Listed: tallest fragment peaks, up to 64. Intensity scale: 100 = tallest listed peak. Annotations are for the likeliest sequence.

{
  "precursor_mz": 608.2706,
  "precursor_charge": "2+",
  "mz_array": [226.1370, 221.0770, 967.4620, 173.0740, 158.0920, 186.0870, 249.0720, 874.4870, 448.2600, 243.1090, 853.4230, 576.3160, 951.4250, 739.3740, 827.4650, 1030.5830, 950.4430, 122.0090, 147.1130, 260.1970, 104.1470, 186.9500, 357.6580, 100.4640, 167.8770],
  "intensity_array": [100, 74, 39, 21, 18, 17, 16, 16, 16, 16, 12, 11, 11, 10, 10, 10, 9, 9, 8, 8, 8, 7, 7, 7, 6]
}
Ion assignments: y1 +K (147.1130), y2 +L (260.1970), y4 +GM (448.2600), y5 +Q (576.3160), y6 +Y (739.3740), y7 +N (853.4230), y8 +N (967.4620), b2 +C[Methylthio]V (249.0720), y8-NH3 (950.4430), a1 (122.0090), a2 (221.0770), int. QG-CO (158.0920), int. QG (186.0870)
Top candidate: C[Methylthio]VNNYQGMLK [99%]
Formula: C50H82N14O15S3; Theoretical neutral mass: 1214.5246 Da; Error: +1.7 ppm; Matched intensity: 53%; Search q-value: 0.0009; Protein's organism: Homo sapiens; Neutral mass: 1214.527 Da

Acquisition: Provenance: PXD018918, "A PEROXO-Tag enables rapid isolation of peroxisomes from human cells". Sample species: Homo sapiens. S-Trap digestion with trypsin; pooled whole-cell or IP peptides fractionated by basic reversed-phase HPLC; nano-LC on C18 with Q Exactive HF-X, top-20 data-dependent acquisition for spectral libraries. Experimental condition: strain: HEK293T; material: whole-cell lysate; extract: none (whole-cell digest); pool: Control-PEROXO and HA-PEROXO cells combined, high pH fractionated. Proteolytic enzyme: trypsin. The instrument used was Q Exactive HF-X.